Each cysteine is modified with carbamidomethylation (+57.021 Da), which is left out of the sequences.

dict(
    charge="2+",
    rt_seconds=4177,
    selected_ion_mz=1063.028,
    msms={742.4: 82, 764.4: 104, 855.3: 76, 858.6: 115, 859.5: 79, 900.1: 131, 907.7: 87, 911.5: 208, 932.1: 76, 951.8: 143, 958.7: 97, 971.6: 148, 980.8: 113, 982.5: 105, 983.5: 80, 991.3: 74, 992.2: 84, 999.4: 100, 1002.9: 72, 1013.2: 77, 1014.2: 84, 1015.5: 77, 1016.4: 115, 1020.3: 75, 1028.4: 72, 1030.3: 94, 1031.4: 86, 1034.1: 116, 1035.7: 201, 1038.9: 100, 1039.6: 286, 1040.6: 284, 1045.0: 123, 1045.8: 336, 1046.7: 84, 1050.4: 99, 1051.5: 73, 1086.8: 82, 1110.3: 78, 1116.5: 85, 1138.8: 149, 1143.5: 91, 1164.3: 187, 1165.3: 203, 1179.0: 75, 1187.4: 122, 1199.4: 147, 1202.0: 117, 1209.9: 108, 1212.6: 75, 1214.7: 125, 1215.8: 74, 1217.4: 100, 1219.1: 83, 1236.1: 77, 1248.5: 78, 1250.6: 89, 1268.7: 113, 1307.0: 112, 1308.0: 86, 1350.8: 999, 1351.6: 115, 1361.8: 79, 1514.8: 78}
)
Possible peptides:
1. EVAVVLMDTQGAFDSQSTVK - 90%
Modified residues: none; Calculated monoisotopic mass: 2124.0409 Da; Bonds covered: 8 of 19; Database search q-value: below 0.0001; Measured neutral mass: 2124.041 Da; Order taken from the database: E1-L6, D14-K20
Assigned peaks: y7+ at 764.4, y8+ at 911.5, y9+ at 982.5, y10+ at 1039.6, y12+ at 1268.7, y14+ at 1514.8, b7+ at 742.4, b9+ at 958.7, b10+ at 1086.8, b11+ at 1143.5, b12+ at 1214.7, b13+ at 1361.8, y9+ iso1 at 983.5, b12+ iso1 at 1215.8

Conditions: The biological material was derived from Rattus norvegicus. Conditions of this sample: material: neonatal rat cardiomyocytes, membrane protein fraction. Protease used: trypsin. Mass spectrometer used: Orbitrap Fusion Lumos. Fragments were measured at unit resolution, so match them within 0.5 m/z.